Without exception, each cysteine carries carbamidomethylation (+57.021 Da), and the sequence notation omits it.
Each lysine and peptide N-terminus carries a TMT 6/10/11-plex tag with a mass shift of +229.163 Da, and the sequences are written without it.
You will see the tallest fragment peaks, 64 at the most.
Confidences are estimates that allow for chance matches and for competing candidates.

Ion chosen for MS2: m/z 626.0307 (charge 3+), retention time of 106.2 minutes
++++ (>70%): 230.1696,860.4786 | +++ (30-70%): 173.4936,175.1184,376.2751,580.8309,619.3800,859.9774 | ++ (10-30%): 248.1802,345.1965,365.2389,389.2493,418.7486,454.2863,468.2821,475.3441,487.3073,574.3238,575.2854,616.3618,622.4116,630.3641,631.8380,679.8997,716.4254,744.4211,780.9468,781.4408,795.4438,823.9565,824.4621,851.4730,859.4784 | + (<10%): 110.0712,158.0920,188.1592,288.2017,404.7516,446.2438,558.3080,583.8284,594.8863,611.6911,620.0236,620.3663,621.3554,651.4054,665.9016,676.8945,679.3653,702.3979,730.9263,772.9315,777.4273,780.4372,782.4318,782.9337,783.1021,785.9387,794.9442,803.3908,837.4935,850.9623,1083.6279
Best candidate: SEEVEKVVETIR - very high
Formula: C76[13C]8H144N18[15N]2O27
Calculated monoisotopic mass: 1875.0719 Da
Precursor mass error: -0.9 ppm
Bond coverage: 10 of 11
Observed mass: 1875.070 Da
Fragment assignments:
230.1696	tag ion
175.1184	y1
580.8309	b6^2
630.3641	b7^2
744.4211	b9^2
679.8997	b8^2
575.2854	b3
389.2493	y3
716.4254	y6
803.3908	b5
621.3554	b7-18^2
446.2438	b2
780.4372	y11^2
785.9387	b10-18^2
288.2017	y2
651.4054	y9^2
620.0236	precursor-18^3
158.0920	y1-17
794.9442	b10^2

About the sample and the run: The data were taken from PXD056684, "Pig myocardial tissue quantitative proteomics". The sample was prepared from Sus scrofa domesticus. The study asks how low cumulative doses of doxorubicin affect the myocardium of pigs with pre-existing left ventricular pressure overload from aortic banding. Sixteen pigs were split into control, doxorubicin, banding and banding plus doxorubicin groups, and the heart tissue was analysed by TMT10plex quantitative proteomics, with groups mixed within each multiplex run. Conditions of this sample: strain: Large White; material: myocardial tissue. The enzyme used for digestion was trypsin. How were the spectra acquired? On Orbitrap Fusion, using HCD.